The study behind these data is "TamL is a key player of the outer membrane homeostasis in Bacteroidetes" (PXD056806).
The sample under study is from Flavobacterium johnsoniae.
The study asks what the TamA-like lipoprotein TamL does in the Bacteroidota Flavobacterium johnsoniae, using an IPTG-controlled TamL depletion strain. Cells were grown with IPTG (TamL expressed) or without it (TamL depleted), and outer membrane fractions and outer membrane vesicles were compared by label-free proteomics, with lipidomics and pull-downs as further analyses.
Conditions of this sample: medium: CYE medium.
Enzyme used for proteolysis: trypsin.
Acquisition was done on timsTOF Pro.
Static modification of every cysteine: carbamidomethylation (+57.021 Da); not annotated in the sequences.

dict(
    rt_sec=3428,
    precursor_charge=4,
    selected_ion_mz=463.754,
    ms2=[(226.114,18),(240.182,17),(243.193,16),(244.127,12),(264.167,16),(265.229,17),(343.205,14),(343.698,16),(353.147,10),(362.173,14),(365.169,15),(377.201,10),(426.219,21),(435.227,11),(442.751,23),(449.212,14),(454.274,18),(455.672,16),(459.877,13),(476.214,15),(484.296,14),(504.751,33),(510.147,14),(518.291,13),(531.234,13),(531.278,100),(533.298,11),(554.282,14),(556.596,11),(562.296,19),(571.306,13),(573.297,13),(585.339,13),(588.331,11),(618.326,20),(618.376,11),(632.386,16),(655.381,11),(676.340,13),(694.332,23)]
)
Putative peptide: IKLNDFIADKYPGTEK, probability 90%
Modified residues: none | Formula: C85H134N20O26 | Species: Flavobacterium johnsoniae | Precursor neutral mass: 1850.987 Da | Order not shown by the fragments: I1-I7, A8-K10, P12-G13, T14-K16
What each peak is: y3 = 377.20; y9^2+ = 504.75; y5 = 531.28; b10-17^2+ = 571.31; y6-18 = 676.34; y6 = 694.33